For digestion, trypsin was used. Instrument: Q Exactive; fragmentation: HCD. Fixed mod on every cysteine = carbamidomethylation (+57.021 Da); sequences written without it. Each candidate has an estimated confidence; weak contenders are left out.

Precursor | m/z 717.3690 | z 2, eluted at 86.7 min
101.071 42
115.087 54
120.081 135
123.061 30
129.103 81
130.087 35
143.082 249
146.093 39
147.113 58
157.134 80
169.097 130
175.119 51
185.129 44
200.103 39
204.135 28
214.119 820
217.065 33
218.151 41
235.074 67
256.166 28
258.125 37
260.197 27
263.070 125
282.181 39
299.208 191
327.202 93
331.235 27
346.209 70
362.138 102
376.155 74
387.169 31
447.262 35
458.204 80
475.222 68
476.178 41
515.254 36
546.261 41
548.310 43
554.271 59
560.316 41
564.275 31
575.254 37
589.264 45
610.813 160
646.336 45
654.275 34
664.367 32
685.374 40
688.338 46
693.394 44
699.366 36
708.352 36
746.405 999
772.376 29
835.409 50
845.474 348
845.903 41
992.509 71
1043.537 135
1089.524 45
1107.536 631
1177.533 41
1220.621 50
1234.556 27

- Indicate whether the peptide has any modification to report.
  Yes. Mods: deamidation on N5 and oxidation on M6.

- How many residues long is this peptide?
  15 residues in total.

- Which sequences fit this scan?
  AAALN(deam)M(ox)VPTTTGAAK, 99%

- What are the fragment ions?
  {"y8": 746.405, "b3": 214.119, "y11": 1107.536, "y9": 845.474, "b2": 143.082, "a4": 299.208, "y12(2+)": 610.813, "y11-CH4SO": 1043.537, "int. N(deam)M(ox)": 263.070, "int. N(deam)M(ox)V": 362.138, "b4": 327.202, "y1-H2O": 129.103, "int. AL-CO": 157.134, "int. LN(deam)M(ox)": 376.155, "y10": 992.509, "y4": 346.209, "int. LN(deam)M(ox)V": 475.222, "int. N(deam)M(ox)-CO": 235.074, "y11(2+)": 554.271, "y1": 147.113, "a2": 115.087, "y12": 1220.621, "b7": 688.338, "b6": 589.264, "y11-H2O": 1089.524, "y13(2+)": 646.336, "int. AL": 185.129, "y2": 218.151, "precursor-CH4SO(2+)": 685.374, "int. GAA": 200.103, "y5": 447.262, "y1-NH3": 130.087, "int. AAL": 256.166}

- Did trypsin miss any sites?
  The peptide contains none.